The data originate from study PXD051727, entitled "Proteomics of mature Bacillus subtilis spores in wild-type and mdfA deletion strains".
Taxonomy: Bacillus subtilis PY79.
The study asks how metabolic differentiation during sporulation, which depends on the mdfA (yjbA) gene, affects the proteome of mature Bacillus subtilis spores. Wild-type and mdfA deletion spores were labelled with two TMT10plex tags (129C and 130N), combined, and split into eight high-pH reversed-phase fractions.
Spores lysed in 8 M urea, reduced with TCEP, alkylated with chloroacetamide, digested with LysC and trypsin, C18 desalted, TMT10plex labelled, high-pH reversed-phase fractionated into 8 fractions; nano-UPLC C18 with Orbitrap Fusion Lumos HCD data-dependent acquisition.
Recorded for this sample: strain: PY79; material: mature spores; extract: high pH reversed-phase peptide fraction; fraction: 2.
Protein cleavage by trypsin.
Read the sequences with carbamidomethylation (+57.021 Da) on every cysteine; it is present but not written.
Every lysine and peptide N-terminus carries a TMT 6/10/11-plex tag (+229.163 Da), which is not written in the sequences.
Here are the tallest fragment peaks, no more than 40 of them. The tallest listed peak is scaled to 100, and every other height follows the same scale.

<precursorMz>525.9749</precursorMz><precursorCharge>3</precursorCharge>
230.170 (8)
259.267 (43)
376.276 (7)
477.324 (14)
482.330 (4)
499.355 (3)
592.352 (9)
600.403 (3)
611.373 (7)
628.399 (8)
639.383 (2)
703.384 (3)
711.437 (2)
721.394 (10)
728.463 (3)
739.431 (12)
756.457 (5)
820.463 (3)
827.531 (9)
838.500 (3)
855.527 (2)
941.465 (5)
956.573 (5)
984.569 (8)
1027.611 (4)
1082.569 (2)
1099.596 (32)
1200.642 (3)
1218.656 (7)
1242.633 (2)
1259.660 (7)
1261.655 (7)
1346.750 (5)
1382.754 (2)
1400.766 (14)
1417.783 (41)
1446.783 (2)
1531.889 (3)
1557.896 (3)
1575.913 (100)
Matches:
1. LREQVEDTK 99%
Error: -0.3 ppm
Intensity explained: 64%
Bond coverage: 7 of 8
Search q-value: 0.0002
Protein: Negative regulator of genetic competence ClpC/MecB (clpC, P37571)
Taxon: Bacillus subtilis
Order taken from the database: L1-R2
What each peak is:
376.276: y1
477.324: y2
592.352: y3
721.394: y4
820.463: y5
499.355: b2
628.399: b3
756.457: b4
855.527: b5
984.569: b6
1099.596: b7
1200.642: b8
703.384: y4-18
482.330: b2-17
611.373: b3-17
739.431: b4-17
838.500: b5-17
1082.569: b7-17
600.403: a3
728.463: a4
827.531: a5
956.573: a6
1575.913: p
230.170: tag ion